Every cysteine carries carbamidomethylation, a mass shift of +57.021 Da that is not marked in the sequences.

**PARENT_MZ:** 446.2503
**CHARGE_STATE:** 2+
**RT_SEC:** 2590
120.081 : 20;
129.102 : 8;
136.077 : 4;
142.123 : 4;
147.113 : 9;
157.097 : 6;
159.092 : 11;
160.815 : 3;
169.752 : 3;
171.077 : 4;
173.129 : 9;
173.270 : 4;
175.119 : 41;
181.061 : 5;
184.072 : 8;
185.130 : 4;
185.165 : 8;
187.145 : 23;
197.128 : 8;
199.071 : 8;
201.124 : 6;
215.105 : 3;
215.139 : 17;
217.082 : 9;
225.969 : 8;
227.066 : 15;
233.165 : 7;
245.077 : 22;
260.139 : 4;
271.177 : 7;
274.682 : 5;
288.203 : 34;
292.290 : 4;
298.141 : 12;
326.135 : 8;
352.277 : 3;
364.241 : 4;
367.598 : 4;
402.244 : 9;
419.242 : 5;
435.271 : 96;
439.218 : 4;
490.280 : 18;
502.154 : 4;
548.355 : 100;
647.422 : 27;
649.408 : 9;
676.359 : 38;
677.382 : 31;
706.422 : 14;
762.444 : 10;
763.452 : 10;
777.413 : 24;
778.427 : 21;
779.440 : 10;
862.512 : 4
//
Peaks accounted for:
ion	m/z
imm. F	120.081
y_1	175.119
a_2	217.082
b_2-H2O	227.066
b_2	245.077
y_2-NH3	271.177
y_4++	274.682
y_2	288.203
b_3-H2O	326.135
y_3	435.271
b_4-H2O	439.218
y_4	548.355
y_5	647.422
y_6	762.444
Proposed peptide: EDVLFLR
Conf.: near certain, 99%
Alternative assignments: none in contention
Mods: none; Elemental formula: C41H66N10O12; Bond coverage: 6 of 6; Neutral mass: 890.486 Da

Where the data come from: Species sampled: Scophthalmus maximus. Recorded for this sample: material: liver lipid droplets; time: 48 hours post-injection; treatment: PBS injection (control). Peptides were produced with trypsin as the protease. Instrument: Q Exactive HF, HCD.